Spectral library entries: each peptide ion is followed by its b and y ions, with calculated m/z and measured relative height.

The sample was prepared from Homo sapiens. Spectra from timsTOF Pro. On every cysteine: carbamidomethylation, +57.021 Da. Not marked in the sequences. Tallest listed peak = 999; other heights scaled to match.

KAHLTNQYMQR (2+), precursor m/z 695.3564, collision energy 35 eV
303.178 999 <y2>
337.198 613 <b3>
434.218 333 <y3>
450.282 866 <b4>
551.330 493 <b5>
597.281 653 <y4>
725.340 373 <y5>
839.383 293 <y6>
940.431 666 <y7>
956.495 133 <b8>
1053.515 146 <y8>
1190.573 693 <y9>
1215.594 373 <b10>
1261.611 293 <y10>

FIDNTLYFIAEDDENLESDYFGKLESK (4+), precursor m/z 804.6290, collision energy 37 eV
234.145 898 <y2>
261.160 676 <b2>
376.187 404 <b3>
476.271 807 <y4>
486.263 232 <y8++>
490.230 303 <b4>
587.293 717 <y10++>
591.277 999 <b5>
604.366 303 <y5>
651.814 504 <y11++>
661.388 242 <y6>
704.361 575 <b6>
708.356 504 <y12++>
765.378 686 <y13++>
808.456 323 <y7>
829.899 252 <y14++>
867.425 605 <b7>
944.926 605 <y16++>
971.520 585 <y8>
1009.447 464 <y17++>
1014.493 565 <b8>
1044.966 919 <y18++>
1101.508 111 <y19++>
1127.577 101 <b9>
1173.579 404 <y10>
1175.042 363 <y20++>
1256.574 474 <y21++>
1302.621 252 <y11>

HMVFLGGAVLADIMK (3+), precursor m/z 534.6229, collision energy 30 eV
269.107 252 <b2>
278.153 306 <y2>
314.667 215 <b5++>
343.178 197 <b6++>
345.696 200 <y6++>
368.175 207 <b3>
371.689 79 <b7++>
391.237 348 <y3>
407.207 187 <b8++>
506.264 234 <y4>
515.244 629 <b4>
577.301 597 <y5>
628.328 158 <b5>
685.349 62 <b6>
690.385 999 <y6>
742.370 506 <b7>
789.454 138 <y7>
813.408 340 <b8>
860.491 59 <y8>
912.476 67 <b9>
917.512 163 <y9>
974.534 59 <y10>
1211.624 25 <b12>

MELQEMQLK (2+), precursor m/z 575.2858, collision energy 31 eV
261.090 999 <b2>
374.174 159 <b3>
388.255 854 <y3>
502.233 376 <b4>
519.296 348 <y4>
631.276 319 <b5>
648.339 709 <y5>
762.316 521 <b6>
776.397 883 <y6>
889.481 840 <y7>
890.375 319 <b7>
1018.524 319 <y8>

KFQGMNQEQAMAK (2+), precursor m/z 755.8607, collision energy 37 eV
276.171 571 <b2>
349.190 999 <y3>
404.229 357 <b3>
420.228 657 <y4>
548.286 442 <y5>
592.291 514 <b5>
677.329 342 <y6>
706.334 185 <b6>
919.430 771 <y8>
1050.471 300 <y9>
1091.494 785 <b9>
1235.551 285 <y11>
1293.571 385 <b11>
1364.609 714 <b12>

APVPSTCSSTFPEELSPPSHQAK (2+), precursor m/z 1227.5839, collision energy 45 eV
452.250 999 <b5>
483.267 943 <y4>
713.329 708 <b7>
764.405 624 <y7>
1093.564 139 <y10>
1135.509 860 <b11>
1603.731 347 <b15>